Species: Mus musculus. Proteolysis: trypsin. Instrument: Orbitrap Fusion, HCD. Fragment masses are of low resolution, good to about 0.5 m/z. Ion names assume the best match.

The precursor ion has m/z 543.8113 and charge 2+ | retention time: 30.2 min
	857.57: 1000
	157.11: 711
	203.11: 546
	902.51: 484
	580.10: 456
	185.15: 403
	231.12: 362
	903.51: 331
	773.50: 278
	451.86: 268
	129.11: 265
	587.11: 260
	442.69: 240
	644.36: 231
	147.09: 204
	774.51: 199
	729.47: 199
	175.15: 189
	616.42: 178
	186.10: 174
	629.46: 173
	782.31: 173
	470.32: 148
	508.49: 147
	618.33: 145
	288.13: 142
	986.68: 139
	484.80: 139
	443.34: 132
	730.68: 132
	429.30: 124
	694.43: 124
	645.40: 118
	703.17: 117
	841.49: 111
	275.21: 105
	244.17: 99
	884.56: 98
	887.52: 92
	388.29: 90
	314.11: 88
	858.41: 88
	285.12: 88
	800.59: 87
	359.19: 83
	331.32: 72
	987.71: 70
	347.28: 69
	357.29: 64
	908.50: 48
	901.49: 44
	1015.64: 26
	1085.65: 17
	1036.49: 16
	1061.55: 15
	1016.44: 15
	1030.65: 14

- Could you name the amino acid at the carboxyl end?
  Lysine, K.

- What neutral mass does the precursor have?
  The value is 1085.608 Da, the product of (m/z − 1.00728) and 2.

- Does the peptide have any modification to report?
  Nope.

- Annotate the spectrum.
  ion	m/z
y1	147.09
y2	275.21
y5	645.40
y6	773.50
y7	902.51
y7(2+)	451.86
y8	1015.64
y8(2+)	508.49
b2	185.15
b3	314.11
y1-H2O	129.11
a2	157.11
y7 isotope	903.51

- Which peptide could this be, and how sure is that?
  ALEQKLEQK
Certainty: 0.99

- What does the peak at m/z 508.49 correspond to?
  The ion y8(2+) accounts for m/z 508.49: the last 8 residues (LEQKLEQK), charge 2+.